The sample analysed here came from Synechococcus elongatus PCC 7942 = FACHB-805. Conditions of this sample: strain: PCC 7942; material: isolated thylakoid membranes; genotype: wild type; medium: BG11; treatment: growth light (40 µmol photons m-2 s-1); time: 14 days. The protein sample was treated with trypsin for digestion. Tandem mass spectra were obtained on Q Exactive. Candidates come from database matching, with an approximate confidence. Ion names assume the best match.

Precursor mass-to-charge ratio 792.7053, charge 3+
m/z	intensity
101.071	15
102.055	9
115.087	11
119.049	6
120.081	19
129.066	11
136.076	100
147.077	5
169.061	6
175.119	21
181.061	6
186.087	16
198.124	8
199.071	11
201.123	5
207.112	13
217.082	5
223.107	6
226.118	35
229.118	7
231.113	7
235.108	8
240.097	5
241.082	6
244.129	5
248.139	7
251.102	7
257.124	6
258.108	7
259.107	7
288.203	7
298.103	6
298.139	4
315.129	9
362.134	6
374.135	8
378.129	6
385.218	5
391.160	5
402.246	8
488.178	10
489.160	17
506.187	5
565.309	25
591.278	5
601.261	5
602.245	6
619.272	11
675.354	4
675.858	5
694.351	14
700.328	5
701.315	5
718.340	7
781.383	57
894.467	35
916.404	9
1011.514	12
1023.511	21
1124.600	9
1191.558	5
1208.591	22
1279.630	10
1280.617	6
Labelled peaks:
| m/z | ion |
|---|---|
| 101.071 | a_1 |
| 102.055 | imm. E |
| 120.081 | imm. F |
| 129.066 | int AG |
| 136.076 | imm. Y |
| 175.119 | y_1 |
| 186.087 | int GQ |
| 199.071 | int ES-18 |
| 201.123 | int LS |
| 207.112 | int YA-28 |
| 217.082 | int ES |
| 223.107 | int SY-28 |
| 229.118 | int DL |
| 235.108 | int YA |
| 240.097 | int QE-18 |
| 248.139 | a_2 |
| 251.102 | int SY |
| 257.124 | int AGQ |
| 258.108 | int QE |
| 259.107 | b_2-17 |
| 288.203 | y_2 |
| 315.129 | int GQE |
| 374.135 | b_3-17 |
| 378.129 | int FDD |
| 385.218 | y_3-17 |
| 391.160 | b_3 |
| 402.246 | y_3 |
| 488.178 | b_4-18 |
| 489.160 | b_4-17 |
| 506.187 | b_4 |
| 565.309 | y_4 |
| 591.278 | a_5 |
| 601.261 | b_5-18 |
| 602.245 | b_5-17 |
| 619.272 | b_5 |
| 694.351 | y_5 |
| 700.328 | b_6-18 |
| 701.315 | b_6-17 |
| 718.340 | b_6 |
| 781.383 | y_6 |
| 894.467 | y_7 |
| 916.404 | b_8-18 |
| 1023.511 | y_8 |
| 1191.558 | y_10-17 |
| 1208.591 | y_10 |
| 1279.630 | y_11 |
First choice: QFDDLVESYAGQELSEYNLR
Reliability: 0.99
Calculated monoisotopic mass: 2375.0917 Da; Precursor error: +1.0 ppm; Explained intensity: 81%; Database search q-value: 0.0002; From protein: NAD(P)H-quinone oxidoreductase subunit M (ndhM, Q31LQ7)